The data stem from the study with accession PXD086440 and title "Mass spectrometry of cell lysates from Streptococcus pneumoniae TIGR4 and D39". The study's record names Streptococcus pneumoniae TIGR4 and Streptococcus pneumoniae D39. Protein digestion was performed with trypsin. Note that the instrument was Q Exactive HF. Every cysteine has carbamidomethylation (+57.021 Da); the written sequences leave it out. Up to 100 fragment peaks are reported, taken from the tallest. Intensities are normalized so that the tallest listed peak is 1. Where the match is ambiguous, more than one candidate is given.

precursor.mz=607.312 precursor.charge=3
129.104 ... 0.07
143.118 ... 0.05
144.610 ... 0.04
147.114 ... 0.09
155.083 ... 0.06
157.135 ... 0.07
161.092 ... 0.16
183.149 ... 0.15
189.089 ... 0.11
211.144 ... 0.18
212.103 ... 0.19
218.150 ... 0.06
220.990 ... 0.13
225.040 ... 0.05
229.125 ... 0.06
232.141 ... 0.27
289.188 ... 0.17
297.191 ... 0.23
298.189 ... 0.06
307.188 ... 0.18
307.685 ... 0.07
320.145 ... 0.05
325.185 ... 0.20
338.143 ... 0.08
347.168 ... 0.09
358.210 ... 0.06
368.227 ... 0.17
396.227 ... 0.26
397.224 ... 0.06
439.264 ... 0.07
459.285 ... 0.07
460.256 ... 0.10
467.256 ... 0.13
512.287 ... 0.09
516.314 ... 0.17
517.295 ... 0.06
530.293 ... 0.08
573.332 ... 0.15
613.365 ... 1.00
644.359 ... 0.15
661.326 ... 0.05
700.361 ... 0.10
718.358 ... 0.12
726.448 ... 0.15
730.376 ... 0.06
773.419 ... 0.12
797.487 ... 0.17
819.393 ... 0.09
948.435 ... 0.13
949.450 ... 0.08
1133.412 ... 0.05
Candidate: EAHPELAAEVEAIIDGR
P(correct): 0.99
PTMs: none; Monoisotopic mass: 1818.9112 Da; Intensity explained: 15%; Bonds covered: 8 of 16; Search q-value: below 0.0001; Protein match: Probable transketolase (tkt, P22976); Observed mass: 1818.914 Da
Peak assignments:
232.141 → y2+
338.143 → b3+
347.168 → y3+
460.256 → y4+
573.332 → y5+
773.419 → y7+
819.393 → b8+
948.435 → b9+
Likely co-fragmented peptide: TSPLFATMGIALPGGIAAK (3+), giving y1+ 147.114, b2+ 189.089, y2+ 218.150, y3+ 289.188, y6+ 516.314, y7+ 613.365, y8+ 726.448, y9+ 797.487